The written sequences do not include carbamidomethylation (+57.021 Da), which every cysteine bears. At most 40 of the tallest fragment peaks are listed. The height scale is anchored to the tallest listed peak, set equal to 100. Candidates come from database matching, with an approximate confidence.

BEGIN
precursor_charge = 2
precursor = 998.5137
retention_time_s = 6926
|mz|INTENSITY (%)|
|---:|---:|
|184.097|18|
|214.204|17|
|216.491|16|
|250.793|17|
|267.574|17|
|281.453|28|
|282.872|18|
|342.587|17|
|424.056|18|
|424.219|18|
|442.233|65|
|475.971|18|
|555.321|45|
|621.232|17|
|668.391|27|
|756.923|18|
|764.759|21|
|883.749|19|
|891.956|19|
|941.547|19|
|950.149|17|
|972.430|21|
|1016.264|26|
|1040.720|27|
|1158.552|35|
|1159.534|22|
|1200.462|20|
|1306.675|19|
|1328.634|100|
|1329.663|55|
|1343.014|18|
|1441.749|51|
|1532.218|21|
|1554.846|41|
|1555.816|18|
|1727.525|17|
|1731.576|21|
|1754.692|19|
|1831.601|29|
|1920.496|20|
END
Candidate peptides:
#1 NVK[Succinyl]LIGLSVEDVESHEK (90%)
Monoisotopic mass: 1995.0161 Da
Explained intensity: 28%
Bonds covered: 5 of 16
Taxon: Saccharomyces cerevisiae
Measured neutral mass: 1995.013 Da
Order not shown by the fragments: N1-V2, G6-V9, E10-K17
Peak identities:
1328.63	y12
442.23	b3
555.32	b4
668.39	b5
972.43	y8
891.96	y15^2+
424.22	b3-18

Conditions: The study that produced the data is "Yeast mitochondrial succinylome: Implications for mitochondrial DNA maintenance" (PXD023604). Sample source (organism): Saccharomyces cerevisiae. Protease for the digest: trypsin. Mass spectrometer: LTQ Orbitrap Elite. Fragmentation method: HCD.